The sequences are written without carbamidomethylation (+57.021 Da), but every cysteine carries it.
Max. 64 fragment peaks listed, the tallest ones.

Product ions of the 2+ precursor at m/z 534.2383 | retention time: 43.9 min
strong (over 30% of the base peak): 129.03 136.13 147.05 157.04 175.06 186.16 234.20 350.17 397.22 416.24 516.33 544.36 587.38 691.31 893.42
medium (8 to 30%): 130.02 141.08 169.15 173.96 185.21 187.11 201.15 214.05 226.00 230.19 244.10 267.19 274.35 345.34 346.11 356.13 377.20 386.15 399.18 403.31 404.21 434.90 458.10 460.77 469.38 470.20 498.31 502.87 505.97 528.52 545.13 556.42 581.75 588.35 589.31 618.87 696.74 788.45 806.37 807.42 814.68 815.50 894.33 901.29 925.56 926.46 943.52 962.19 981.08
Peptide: SSSDFFYSK (near certain)
Modifications: none
Formula: C49H66N10O17
Bond coverage: 6 of 8
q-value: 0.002
Neutral mass: 1066.462 Da
Order not shown by the fragments: S8-K9
Annotation:
y1-H2O+: 129.03
Y immonium: 136.13
a2+ or y1+: 147.05
b2-H2O+: 157.04
b2+: 175.06
y2+: 234.20
b3-H2O+: 244.10
b4+: 377.20
y3+: 397.22
y4+: 544.36
y5+: 691.31
y6+: 806.37
y7+: 893.42
y7+ M+1: 894.33

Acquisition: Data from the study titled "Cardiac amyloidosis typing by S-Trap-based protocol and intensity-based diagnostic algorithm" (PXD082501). Organism(s): Homo sapiens. Conditions of this sample: material: endomyocardial biopsy, amyloid-rich microdissected area; clinical group: cardiac amyloidosis; extract: S-Trap tryptic digest. Proteolytic enzyme: trypsin. Note that the data were acquired on Orbitrap Fusion with HCD fragmentation. Fragments were measured at unit resolution, so match them within 0.5 m/z.